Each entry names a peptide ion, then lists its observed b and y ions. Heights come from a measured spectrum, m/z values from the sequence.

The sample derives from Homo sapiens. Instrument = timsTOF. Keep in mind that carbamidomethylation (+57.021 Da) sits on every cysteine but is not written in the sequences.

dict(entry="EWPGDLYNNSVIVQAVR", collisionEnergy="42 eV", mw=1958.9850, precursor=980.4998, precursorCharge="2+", msms={274.187: (552, "y2"), 345.224: (552, "y3"), 473.283: (864, "y4"), 572.352: (336, "y5"), 685.436: (416, "y6"), 698.314: (432, "b6"), 861.378: (304, "b7"), 871.536: (720, "y8"), 985.579: (1000, "y9"), 1099.622: (288, "y10"), 1262.685: (512, "y11"), 1275.564: (416, "b11")})

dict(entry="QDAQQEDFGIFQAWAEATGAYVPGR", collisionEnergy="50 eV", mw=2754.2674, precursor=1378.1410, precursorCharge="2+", msms={329.193: (1000, "y3"), 428.262: (919, "y4"), 443.188: (607, "b4"), 571.247: (393, "b5"), 591.325: (473, "y5"), 662.362: (223, "y6"), 815.317: (500, "b7"), 820.431: (848, "y8"), 891.468: (375, "y9"), 962.385: (706, "b8"), 1019.406: (402, "b9"), 1020.511: (366, "y10"), 1091.548: (902, "y11"), 1132.491: (312, "b10"), 1277.627: (402, "y12"), 1478.655: (268, "b13"), 1623.791: (303, "y15")})

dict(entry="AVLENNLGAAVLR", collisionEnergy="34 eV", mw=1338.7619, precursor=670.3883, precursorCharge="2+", msms={284.197: (184, "b3"), 387.271: (164, "y3"), 413.239: (153, "b4"), 458.309: (216, "y4"), 527.282: (219, "b5"), 529.346: (208, "y5"), 586.367: (666, "y6"), 641.325: (192, "b6"), 699.451: (1000, "y7"), 754.409: (112, "b7"), 811.431: (227, "b8"), 813.494: (296, "y8"), 882.468: (145, "b9"), 927.537: (430, "y9"), 953.505: (123, "b10"), 1056.580: (417, "y10"), 1169.664: (373, "y11")})

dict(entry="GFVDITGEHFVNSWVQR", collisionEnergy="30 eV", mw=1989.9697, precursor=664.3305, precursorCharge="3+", msms={304.166: (246, "b3"), 478.727: (89, "b9(2+)"), 532.277: (180, "b5"), 586.802: (211, "y9(2+)"), 588.325: (208, "y4"), 633.324: (137, "b6"), 679.834: (312, "y11(2+)"), 730.357: (114, "y12(2+)"), 786.900: (63, "y13(2+)"), 789.400: (231, "y6"), 844.413: (1000, "y14(2+)"), 844.907: (462, "b15(2+)"), 888.469: (183, "y7"), 893.947: (155, "y15(2+)"), 1035.537: (94, "y8")})

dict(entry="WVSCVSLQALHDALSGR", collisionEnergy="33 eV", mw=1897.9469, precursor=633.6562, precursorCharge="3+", msms={286.155: (387, "b2"), 373.187: (826, "b3"), 378.193: (690, "y7(2+)"), 470.254: (1000, "y9(2+)"), 503.294: (478, "y5"), 533.218: (419, "b4"), 534.283: (690, "y10(2+)"), 590.825: (458, "y11(2+)"), 618.321: (852, "y6"), 632.286: (316, "b5"), 634.341: (510, "y12(2+)"), 683.875: (987, "y13(2+)"), 734.356: (690, "b13(2+)"), 755.379: (735, "y7"), 763.891: (903, "y14(2+)"), 807.407: (826, "y15(2+)"), 856.941: (703, "y16(2+)"), 868.464: (432, "y8"), 939.501: (555, "y9"), 1067.559: (387, "y10"), 1267.675: (329, "y12"), 1281.641: (316, "b11"), 1366.744: (194, "y13")})

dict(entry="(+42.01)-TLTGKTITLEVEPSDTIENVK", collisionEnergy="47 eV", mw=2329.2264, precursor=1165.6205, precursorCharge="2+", msms={543.314: (245, "b5"), 644.361: (877, "b6"), 757.445: (562, "b7"), 858.493: (168, "b8"), 971.577: (226, "b9"), 1002.510: (1000, "y9"), 1100.620: (355, "b10"), 1131.553: (735, "y10"), 1199.688: (271, "b11"), 1328.731: (252, "b12"), 1359.664: (323, "y12"), 1472.748: (194, "y13"), 1573.796: (342, "y14"), 1686.880: (303, "y15")})

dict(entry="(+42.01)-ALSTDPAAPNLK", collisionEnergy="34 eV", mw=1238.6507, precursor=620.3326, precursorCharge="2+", msms={471.293: (716, "y4"), 530.246: (303, "b5"), 542.330: (569, "y5"), 613.367: (1000, "y6"), 698.336: (872, "b7"), 710.420: (872, "y7"), 926.494: (789, "y9"), 1013.526: (477, "y10"), 1093.552: (642, "b11")})

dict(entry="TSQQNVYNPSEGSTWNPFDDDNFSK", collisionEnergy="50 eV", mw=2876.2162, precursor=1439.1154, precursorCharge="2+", msms={658.315: (500, "b6"), 725.310: (879, "y6"), 821.379: (1000, "b7"), 935.422: (621, "b8"), 1084.458: (689, "y9")})

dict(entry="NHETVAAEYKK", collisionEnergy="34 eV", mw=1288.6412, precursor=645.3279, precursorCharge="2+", msms={252.109: (727, "b2"), 275.208: (874, "y2"), 381.152: (434, "b3"), 482.199: (581, "b4"), 638.351: (392, "y5"), 652.305: (308, "b6"), 709.388: (539, "y6"), 723.342: (476, "b7"), 808.456: (378, "y7"), 852.385: (294, "b8"), 909.504: (482, "y8"), 1015.448: (252, "b9"), 1038.547: (1000, "y9"), 1143.543: (469, "b10")})

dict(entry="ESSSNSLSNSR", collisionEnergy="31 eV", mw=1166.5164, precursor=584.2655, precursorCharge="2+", msms={376.194: (425, "y3"), 463.226: (1000, "y4"), 576.310: (587, "y5"), 663.342: (281, "y6"), 792.337: (228, "b8"), 951.449: (575, "y9"), 993.412: (485, "b10")})

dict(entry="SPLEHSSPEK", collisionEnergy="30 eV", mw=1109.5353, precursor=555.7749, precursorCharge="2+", msms={298.176: (474, "b3"), 373.208: (506, "y3"), 427.219: (619, "b4"), 460.240: (1000, "y4"), 547.272: (763, "y5"), 564.278: (191, "b5"), 651.310: (526, "b6"), 684.331: (553, "y6"), 738.342: (342, "b7"), 813.374: (303, "y7"), 835.394: (230, "b8"), 926.458: (382, "y8"), 964.437: (671, "b9"), 1023.511: (303, "y9")})

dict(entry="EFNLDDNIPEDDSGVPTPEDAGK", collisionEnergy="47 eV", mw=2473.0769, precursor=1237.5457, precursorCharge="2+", msms={390.198: (854, "y4"), 504.245: (453, "b4"), 616.294: (987, "y6"), 619.272: (307, "b5"), 717.341: (760, "y7"), 734.299: (560, "b6"), 814.394: (1000, "y8"), 848.342: (160, "b7"), 913.463: (560, "y9"), 961.426: (247, "b8"), 970.484: (260, "y10"), 1057.516: (253, "y11"), 1287.570: (527, "y13"), 1513.665: (560, "y15"), 1660.697: (333, "b15")})

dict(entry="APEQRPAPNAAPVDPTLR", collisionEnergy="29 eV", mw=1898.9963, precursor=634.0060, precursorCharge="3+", msms={288.203: (404, "y2"), 340.180: (478, "b6(2+)"), 399.229: (518, "y7(2+)"), 424.225: (167, "b8(2+)"), 434.748: (434, "y8(2+)"), 481.246: (316, "b9(2+)"), 486.303: (562, "y4"), 516.765: (579, "b10(2+)"), 552.283: (1000, "b11(2+)"), 575.814: (504, "y11(2+)"), 582.299: (272, "b5"), 600.810: (605, "b12(2+)"), 601.330: (395, "y5"), 611.333: (272, "y12(2+)"), 650.344: (496, "b13(2+)"), 679.352: (312, "b6"), 700.399: (294, "y6"), 707.857: (697, "b14(2+)"), 737.910: (338, "y14(2+)"), 750.389: (504, "b7"), 797.452: (825, "y7"), 801.939: (307, "y15(2+)"), 866.460: (583, "y16(2+)"), 868.489: (368, "y8"), 914.987: (312, "y17(2+)"), 939.526: (355, "y9"), 961.485: (154, "b9"), 1032.522: (254, "b10"), 1053.569: (298, "y10"), 1103.559: (171, "b11")})

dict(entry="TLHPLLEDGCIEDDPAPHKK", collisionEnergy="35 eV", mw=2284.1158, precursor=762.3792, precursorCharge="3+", msms={339.208: (756, "y6(2+)"), 352.198: (604, "b3"), 412.267: (314, "y3"), 488.759: (546, "b9(2+)"), 509.319: (291, "y4"), 518.757: (808, "y9(2+)"), 580.357: (558, "y5"), 675.419: (285, "b6"), 677.409: (227, "y6"), 683.825: (762, "y12(2+)"), 792.436: (326, "y7"), 804.461: (198, "b7"), 805.859: (529, "y14(2+)"), 907.463: (604, "y8"), 967.470: (1000, "y17(2+)"), 976.510: (285, "b9"), 1036.506: (465, "y9"), 1136.541: (302, "b10"), 1149.590: (378, "y10"), 1608.721: (192, "b14")})